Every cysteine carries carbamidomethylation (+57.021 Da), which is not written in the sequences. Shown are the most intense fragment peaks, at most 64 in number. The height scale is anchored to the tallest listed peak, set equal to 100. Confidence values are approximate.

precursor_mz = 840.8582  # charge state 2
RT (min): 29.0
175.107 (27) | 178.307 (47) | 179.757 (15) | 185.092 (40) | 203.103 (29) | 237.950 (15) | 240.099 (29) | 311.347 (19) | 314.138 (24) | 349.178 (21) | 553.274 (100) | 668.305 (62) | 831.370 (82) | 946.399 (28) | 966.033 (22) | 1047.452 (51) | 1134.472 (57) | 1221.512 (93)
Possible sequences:
1. TTEQSSTDYN(+0.98)GFSSR (confidence 0.99)
PTMs: deamidation on N10 | Mass error: +6.4 ppm | Intensity explained: 81% | Bond coverage: 9 of 14 | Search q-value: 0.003
Annotated peaks:
y3: 349.178
y5: 553.274
y6: 668.305
y7: 831.370
y8: 946.399
y9: 1047.452
y10: 1134.472
y11: 1221.512
b2: 203.103
b2-H2O: 185.092
b3-H2O: 314.138
a2: 175.107

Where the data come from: Recorded for this sample: organism: Diploria labyrinthiformis; material: coral nubbin (tissue with skeleton). The proteins were cleaved with trypsin. The instrument used was Orbitrap Fusion Lumos.